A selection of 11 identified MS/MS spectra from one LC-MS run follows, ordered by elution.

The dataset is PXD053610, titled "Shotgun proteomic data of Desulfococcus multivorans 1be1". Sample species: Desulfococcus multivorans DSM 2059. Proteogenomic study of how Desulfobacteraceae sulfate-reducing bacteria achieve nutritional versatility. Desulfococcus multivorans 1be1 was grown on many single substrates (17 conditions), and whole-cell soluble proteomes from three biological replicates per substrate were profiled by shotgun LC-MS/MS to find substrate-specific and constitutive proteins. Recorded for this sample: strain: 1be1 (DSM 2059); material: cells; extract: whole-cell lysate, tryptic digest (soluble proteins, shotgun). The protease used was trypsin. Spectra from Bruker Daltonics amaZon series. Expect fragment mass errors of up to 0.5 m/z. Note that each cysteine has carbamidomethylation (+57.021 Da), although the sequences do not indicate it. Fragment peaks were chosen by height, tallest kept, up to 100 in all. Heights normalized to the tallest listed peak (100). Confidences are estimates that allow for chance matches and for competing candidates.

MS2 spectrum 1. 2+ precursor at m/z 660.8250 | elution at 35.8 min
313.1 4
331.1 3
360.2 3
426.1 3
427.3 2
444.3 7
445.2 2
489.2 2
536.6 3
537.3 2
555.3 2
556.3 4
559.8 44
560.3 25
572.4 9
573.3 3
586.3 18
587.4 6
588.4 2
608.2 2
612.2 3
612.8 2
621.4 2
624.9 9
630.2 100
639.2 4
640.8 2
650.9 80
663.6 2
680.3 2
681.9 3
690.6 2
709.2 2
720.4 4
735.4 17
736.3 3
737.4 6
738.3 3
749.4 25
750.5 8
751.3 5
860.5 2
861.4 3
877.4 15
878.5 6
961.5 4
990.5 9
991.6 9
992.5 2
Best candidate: SDKLQYPENAR
How sure: 0.99
Peak labels: 313.1: b3-H2O, 331.1: b3, 360.2: y3, 444.3: b4, 445.2: b4 isotope, 489.2: y4, 555.3: b5-NH3, 559.8: y9++, 572.4: b5, 573.3: b5 isotope, 586.3: y5, 587.4: y5 isotope, 735.4: b6, 736.3: b6 isotope, 749.4: y6, 750.5: y6 isotope, 860.5: y7-NH3, 877.4: y7, 878.5: y7 isotope, 961.5: b8, 990.5: y8

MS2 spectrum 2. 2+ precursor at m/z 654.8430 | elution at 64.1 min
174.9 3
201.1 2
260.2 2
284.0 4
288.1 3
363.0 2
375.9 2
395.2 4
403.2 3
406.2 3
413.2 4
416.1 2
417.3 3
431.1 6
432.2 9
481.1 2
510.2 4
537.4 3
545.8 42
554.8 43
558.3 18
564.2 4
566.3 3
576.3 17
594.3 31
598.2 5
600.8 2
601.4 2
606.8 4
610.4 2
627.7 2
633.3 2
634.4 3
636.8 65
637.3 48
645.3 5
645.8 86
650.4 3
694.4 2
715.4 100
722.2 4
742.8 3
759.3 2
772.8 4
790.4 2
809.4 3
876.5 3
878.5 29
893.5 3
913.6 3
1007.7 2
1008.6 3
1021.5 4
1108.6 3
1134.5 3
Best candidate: LSTEYPTTQLR
How sure: 0.99
Peak labels: 201.1: b2, 288.1: y2, 403.2: a4, 413.2: b4-H2O, 416.1: y3, 545.8: y9-H2O++, 554.8: y9++, 566.3: a5, 576.3: b5-H2O, 594.3: b5, 601.4: y5-NH3, 645.8: p-H2O++, 715.4: y6, 878.5: y7, 893.5: b8, 1021.5: b9, 1108.6: y9, 1134.5: b10

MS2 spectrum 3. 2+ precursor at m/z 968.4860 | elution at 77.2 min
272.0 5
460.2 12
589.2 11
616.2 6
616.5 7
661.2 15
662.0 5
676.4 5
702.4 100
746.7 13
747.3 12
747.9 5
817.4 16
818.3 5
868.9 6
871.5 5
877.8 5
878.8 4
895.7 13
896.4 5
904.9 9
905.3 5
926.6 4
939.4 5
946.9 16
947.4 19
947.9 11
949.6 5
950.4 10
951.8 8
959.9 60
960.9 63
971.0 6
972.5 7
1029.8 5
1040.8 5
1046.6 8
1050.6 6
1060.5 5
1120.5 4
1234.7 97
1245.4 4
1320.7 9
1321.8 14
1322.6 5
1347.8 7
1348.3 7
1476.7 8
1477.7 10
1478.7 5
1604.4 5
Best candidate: SLNEGDRVTFDIEQGQK
How sure: 0.99
Peak labels: 460.2: y4, 589.2: y5, 616.5: b6, 661.2: y11++, 702.4: y6, 747.3: y13++, 817.4: y7, 818.3: y7 isotope, 871.5: b8, 895.7: b16++, 947.4: y8-NH3, 959.9: p-H2O++, 972.5: b9, 1234.7: b11, 1320.7: y11, 1347.8: b12, 1476.7: b13

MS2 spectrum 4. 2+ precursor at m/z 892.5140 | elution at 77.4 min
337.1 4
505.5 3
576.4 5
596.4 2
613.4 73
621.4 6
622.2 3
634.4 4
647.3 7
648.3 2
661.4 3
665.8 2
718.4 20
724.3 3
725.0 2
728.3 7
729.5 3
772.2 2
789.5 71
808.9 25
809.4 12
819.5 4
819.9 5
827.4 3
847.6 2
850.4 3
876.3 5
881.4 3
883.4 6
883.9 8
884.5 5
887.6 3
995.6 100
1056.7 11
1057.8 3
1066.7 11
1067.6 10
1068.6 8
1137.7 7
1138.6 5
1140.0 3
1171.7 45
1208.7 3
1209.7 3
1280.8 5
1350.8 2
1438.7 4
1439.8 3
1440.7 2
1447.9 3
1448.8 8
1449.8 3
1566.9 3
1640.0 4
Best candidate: MKSSAAAAVIHAEKLTR
How sure: 0.90
Peak labels: 576.4: b6, 647.3: b7, 648.3: b7 isotope, 718.4: b8, 789.5: a9, 883.9: p-H2O++, 1066.7: y9, 1137.7: y10, 1138.6: b12, 1208.7: y11, 1209.7: y11 isotope, 1350.8: y13

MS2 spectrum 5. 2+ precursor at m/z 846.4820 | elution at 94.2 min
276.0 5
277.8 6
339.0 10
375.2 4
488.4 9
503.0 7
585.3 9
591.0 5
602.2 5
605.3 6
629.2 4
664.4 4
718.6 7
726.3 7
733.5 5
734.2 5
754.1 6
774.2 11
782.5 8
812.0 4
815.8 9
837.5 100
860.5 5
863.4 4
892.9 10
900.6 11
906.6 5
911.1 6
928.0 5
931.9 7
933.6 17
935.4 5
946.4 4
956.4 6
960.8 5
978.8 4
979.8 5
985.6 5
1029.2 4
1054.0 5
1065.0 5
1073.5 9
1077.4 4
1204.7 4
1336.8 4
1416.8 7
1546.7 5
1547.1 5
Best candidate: KLNYTLVNEEIVEK
How sure: 0.99
Peak labels: 276.0: y2, 339.0: b3-NH3, 375.2: y3, 488.4: y4, 602.2: b5-H2O, 733.5: b6, 782.5: y13++, 837.5: p-H2O++, 860.5: y7, 946.4: b8, 1204.7: b10, 1336.8: y11, 1416.8: b12, 1546.7: y13-NH3

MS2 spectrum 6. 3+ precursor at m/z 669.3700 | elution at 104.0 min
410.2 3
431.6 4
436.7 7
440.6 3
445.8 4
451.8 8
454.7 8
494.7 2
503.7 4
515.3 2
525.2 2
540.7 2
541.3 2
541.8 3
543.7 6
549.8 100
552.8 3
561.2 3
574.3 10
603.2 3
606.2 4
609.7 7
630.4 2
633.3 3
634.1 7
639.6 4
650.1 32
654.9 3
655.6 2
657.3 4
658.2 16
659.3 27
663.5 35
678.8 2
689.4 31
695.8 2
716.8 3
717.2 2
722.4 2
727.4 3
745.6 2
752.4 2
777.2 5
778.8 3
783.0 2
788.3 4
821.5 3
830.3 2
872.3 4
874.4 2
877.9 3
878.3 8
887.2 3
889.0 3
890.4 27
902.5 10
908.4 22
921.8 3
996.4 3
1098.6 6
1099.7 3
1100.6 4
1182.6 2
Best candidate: ETYKEGSIPVNVDGGLLSK
How sure: 0.99
Peak labels: 451.8: y9++, 549.8: y11++, 552.8: b10++, 574.3: y6, 609.7: b11++, 633.3: b5-H2O, 650.1: y13++, 659.3: b12++, 663.5: p-H2O+++, 689.4: y7, 788.3: y8, 878.3: b17-H2O++ or b17-NH3++, 890.4: b8-H2O, 902.5: y9, 908.4: b8, 1098.6: y11, 1099.7: y11 isotope

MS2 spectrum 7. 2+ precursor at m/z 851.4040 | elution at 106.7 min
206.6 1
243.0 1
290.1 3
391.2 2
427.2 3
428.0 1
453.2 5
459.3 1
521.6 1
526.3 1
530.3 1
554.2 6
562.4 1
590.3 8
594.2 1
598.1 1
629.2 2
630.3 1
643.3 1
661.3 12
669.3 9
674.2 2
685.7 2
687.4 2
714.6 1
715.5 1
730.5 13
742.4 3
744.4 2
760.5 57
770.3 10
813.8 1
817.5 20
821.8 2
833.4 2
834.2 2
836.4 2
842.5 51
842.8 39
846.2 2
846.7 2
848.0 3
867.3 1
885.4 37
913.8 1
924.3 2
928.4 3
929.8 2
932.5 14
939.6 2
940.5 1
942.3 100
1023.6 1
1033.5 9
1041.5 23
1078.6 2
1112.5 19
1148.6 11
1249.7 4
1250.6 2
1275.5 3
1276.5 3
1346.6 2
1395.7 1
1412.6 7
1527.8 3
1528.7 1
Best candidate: LELAYAVGDTDTYDR
How sure: 0.99
Peak labels: 290.1: y2, 427.2: b4, 453.2: y3, 554.2: y4, 590.3: b5, 661.3: b6, 669.3: y5, 730.5: y13++, 742.4: b7-H2O, 760.5: b7, 770.3: y6, 817.5: b8, 842.5: p-H2O++, 885.4: y7, 924.3: y8-H2O, 932.5: b9, 942.3: y8, 1033.5: b10, 1041.5: y9, 1112.5: y10, 1148.6: b11, 1249.7: b12, 1250.6: b12 isotope, 1275.5: y11, 1276.5: y11 isotope, 1412.6: b13, 1527.8: b14, 1528.7: b14 isotope

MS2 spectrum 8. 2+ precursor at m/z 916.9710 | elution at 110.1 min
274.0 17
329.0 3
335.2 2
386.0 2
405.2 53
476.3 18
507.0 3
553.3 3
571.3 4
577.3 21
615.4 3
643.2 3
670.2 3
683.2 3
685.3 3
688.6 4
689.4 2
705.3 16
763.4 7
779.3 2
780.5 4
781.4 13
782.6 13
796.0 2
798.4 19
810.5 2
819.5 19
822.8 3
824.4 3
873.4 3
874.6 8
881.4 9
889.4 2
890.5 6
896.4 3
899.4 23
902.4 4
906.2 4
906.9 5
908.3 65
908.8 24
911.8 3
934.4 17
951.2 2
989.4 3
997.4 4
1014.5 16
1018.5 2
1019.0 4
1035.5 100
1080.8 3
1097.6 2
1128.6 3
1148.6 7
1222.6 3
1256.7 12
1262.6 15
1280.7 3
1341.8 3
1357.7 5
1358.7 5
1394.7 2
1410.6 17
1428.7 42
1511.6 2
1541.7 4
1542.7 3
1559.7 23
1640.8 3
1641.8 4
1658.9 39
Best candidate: GLVDSVNITDNQTAMVR
How sure: 0.99
Peak labels: 274.0: y2, 405.2: y3, 476.3: y4, 553.3: b6-H2O, 571.3: b6, 577.3: y5, 685.3: b7, 705.3: y6, 780.5: b8-H2O, 781.4: b8-NH3, 798.4: b8, 819.5: y7, 881.4: b9-H2O, 899.4: b9, 908.3: p-H2O++, 908.8: p-NH3++, 934.4: y8, 997.4: b10-NH3, 1014.5: b10, 1018.5: y9-NH3, 1035.5: y9, 1128.6: b11, 1148.6: y10, 1256.7: b12, 1262.6: y11, 1357.7: b13, 1410.6: b14-H2O, 1428.7: b14, 1541.7: b15-H2O, 1559.7: b15, 1640.8: b16-H2O, 1641.8: b16-NH3, 1658.9: b16

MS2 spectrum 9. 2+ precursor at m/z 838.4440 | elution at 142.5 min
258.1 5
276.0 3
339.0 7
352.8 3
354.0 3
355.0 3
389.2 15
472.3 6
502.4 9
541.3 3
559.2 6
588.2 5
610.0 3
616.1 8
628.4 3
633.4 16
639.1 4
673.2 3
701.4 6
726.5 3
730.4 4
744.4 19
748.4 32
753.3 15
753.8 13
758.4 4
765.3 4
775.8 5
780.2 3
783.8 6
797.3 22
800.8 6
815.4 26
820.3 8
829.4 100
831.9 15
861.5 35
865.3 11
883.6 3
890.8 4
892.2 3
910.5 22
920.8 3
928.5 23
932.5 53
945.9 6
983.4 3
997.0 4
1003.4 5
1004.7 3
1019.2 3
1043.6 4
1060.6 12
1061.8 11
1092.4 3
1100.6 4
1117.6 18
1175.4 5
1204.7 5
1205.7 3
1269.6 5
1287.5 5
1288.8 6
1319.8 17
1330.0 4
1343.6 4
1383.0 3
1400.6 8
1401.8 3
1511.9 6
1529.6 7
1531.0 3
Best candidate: AVSVDSGGAALDMLLEK
How sure: 0.99
Peak labels: 389.2: y3, 472.3: b5, 502.4: y4 or y9++, 541.3: b6-H2O, 559.2: b6, 633.4: y5, 673.2: b8, 726.5: b9-H2O, 730.4: y6-H2O, 744.4: b9, 748.4: y6, 753.3: y15++, 797.3: b10-H2O, 815.4: b10, 829.4: p-H2O++, 861.5: y7, 910.5: b11-H2O, 928.5: b11, 932.5: y8, 1060.6: y10, 1100.6: y11-NH3, 1117.6: y11, 1204.7: y12, 1205.7: y12 isotope, 1269.6: b14-H2O, 1287.5: b14, 1319.8: y13, 1511.9: b16-H2O, 1529.6: b16

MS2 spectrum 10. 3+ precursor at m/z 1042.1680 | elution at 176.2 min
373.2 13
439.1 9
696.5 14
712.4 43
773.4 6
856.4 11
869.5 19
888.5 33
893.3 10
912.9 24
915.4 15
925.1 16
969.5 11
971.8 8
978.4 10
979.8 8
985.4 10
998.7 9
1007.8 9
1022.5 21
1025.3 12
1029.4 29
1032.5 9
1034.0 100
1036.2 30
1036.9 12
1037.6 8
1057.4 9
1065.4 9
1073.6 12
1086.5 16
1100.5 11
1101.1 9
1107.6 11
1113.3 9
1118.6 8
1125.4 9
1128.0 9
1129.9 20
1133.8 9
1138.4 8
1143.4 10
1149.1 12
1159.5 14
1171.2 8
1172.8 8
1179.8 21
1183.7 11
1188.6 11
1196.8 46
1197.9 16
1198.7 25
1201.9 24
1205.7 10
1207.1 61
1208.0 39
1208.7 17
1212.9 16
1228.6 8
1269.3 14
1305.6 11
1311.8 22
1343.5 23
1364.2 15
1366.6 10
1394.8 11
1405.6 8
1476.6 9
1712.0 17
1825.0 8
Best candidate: NAIVTGGSQGIGTAASLMLAEEGANVCLTYR
How sure: 0.90
Peak labels: 439.1: y3, 712.4: y5, 971.8: b21++, 985.4: y18++, 998.7: b11, 1037.6: b12-H2O, 1065.4: b23++, 1100.5: b24++, 1207.1: b26++, 1311.8: y11, 1364.2: y27++, 1405.6: y28-NH3++

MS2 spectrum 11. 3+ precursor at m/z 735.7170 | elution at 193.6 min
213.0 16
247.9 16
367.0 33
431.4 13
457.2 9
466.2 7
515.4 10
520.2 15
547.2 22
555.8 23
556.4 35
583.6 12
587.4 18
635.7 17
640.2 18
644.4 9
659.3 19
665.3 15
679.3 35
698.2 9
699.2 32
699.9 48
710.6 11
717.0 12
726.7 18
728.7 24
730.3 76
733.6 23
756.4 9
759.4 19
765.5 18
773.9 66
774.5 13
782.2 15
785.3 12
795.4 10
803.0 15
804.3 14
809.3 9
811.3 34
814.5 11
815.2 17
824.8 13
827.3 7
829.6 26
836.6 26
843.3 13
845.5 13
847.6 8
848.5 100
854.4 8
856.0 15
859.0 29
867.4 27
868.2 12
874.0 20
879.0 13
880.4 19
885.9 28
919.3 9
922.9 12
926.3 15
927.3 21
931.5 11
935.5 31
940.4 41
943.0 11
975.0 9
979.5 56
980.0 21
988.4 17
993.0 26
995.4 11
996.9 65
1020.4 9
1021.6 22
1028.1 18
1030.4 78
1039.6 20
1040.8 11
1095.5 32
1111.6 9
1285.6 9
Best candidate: IVIFDAPAVLACSDPFQLTK
How sure: 0.99
Peak labels: 213.0: b2, 520.2: b10++, 555.8: b11++, 640.2: y11++, 659.3: b6, 679.3: b13++, 733.6: y6, 756.4: b7, 773.9: y14++, 785.3: b15++, 809.3: y15++ or b8-H2O, 827.3: b8, 848.5: y7, 859.0: b16++, 867.4: y16++, 935.5: y8, 940.4: y17++, 979.5: b18++, 996.9: y18++, 1030.4: b19++, 1039.6: b10, 1040.8: b10 isotope, 1095.5: y9